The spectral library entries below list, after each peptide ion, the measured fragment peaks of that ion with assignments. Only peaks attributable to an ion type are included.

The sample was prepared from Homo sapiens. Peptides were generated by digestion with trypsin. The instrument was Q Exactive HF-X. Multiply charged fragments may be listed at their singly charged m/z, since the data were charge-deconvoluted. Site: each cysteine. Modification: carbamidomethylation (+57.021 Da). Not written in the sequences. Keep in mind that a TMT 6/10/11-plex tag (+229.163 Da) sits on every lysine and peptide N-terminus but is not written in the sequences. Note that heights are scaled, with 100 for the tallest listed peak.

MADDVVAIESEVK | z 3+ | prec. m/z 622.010
102.055   13 "immonium E"
230.170   100 "intact tag"
376.275   56 "y1"
475.344   24 "y2"
604.386   6 "y3"
662.301   34 "b4"
691.418   16 "y4"
761.369   41 "b5"
820.461   9 "y5"
860.438   22 "b6"
931.475   20 "b7"
Conf.: very strong

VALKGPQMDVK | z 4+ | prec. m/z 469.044
101.071   6 "immonium Q"
104.053   11 "immonium M"
230.170   64 "intact tag"
301.243   4 "a1"
329.238   8 "b1"
376.275   78 "y1"
400.275   26 "b2"
475.344   33 "y2"
513.361   5 "b3"
590.372   24 "y3"
721.412   14 "y4"
842.622   13 "a4"
870.618   63 "b4"
899.644   9 "a5"
927.640   100 "b5"
1124.756   28 "a7"
1152.752   36 "b7"
1381.792   5 "b9-NH3"
1398.820   11 "b9"
Conf.: very strong

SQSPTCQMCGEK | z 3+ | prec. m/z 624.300
101.071   9 "immonium Q"
104.053   13 "immonium M"
133.043   56 "immonium C(cam)"
230.170   81 "intact tag"
289.096   23 "CQ internal"
317.202   13 "b1"
376.275   60 "y1"
445.260   30 "b2"
504.297   13 "a3"
505.318   26 "y2"
514.283   13 "b3-H2O"
532.293   100 "b3"
562.340   100 "y3"
702.399   11 "a5"
712.382   38 "b5-H2O"
722.370   86 "y4"
730.393   55 "b5"
853.410   36 "y5"
862.429   11 "a6"
890.423   16 "b6"
990.487   8 "a7"
1018.483   25 "b7"
Conf.: very strong

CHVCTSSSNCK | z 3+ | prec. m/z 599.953
110.071   20 "immonium H"
133.043   18 "immonium C(cam)"
230.170   48 "intact tag"
268.657   3 "y2^2+"
362.205   3 "a1"
376.276   25 "y1"
390.200   25 "b1"
435.202   2 "b5-H2O^2+"
499.265   47 "a2"
527.260   100 "b2"
536.306   17 "y2"
598.331   3 "a3"
626.328   44 "b3"
650.349   12 "y3"
737.381   11 "y4"
758.364   15 "a4"
786.360   9 "b4"
824.412   8 "y5"
911.447   3 "y6"
Conf.: very strong

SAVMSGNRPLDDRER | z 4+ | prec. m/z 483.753
104.053   9 "immonium M"
112.087   4 "immonium R-NH3"
158.092   2 "y1-NH3"
175.119   20 "y1"
222.122   2 "y3-NH3^2+"
230.170   12 "intact tag"
230.635   18 "y3^2+"
286.151   2 "y2-H2O"
304.161   7 "y2"
317.202   7 "b1"
326.170   2 "PLD internal"
360.244   5 "a2"
388.239   23 "b2"
443.236   3 "y3-NH3"
459.313   5 "a3"
460.262   2 "y3"
487.308   22 "b3"
558.263   8 "y4-NH3"
575.290   100 "y4"
618.348   4 "b4"
900.453   5 "y7"
1032.547   6 "b8"
1210.592   3 "y10-NH3"
1297.624   11 "y11-NH3"
1314.651   2 "y11"
1357.709   43 "b11"
1428.667   7 "y12-NH3"
1445.691   3 "y12"
1472.736   2 "b12"
1931.993   17 "prec"
Conf.: very strong

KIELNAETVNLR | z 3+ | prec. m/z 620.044
102.055   9 "immonium E"
112.087   6 "immonium R-NH3"
158.092   13 "y1-NH3"
175.119   49 "y1"
200.139   7 "LN-CO internal"
228.134   6 "LN internal"
230.170   100 "intact tag"
271.177   10 "y2-NH3"
288.203   18 "y2"
350.759   7 "b2^2+"
385.219   9 "y3-NH3"
402.246   5 "y3"
559.432   15 "a1"
587.428   21 "b1"
602.361   26 "y5"
672.517   24 "a2"
731.405   6 "y6"
801.560   27 "a3"
802.442   13 "y7"
829.555   61 "b3"
914.646   8 "a4"
916.485   14 "y8"
942.640   15 "b4"
1028.687   11 "a5"
1029.569   12 "y9"
1056.683   53 "b5"
1099.723   9 "a6"
1127.720   27 "b6"
1158.610   10 "y10"
1228.768   13 "a7"
1256.762   41 "b7"
1271.694   12 "y11"
1339.799   24 "b8-H2O"
1357.810   19 "b8"
1858.116   60 "prec"
Conf.: very strong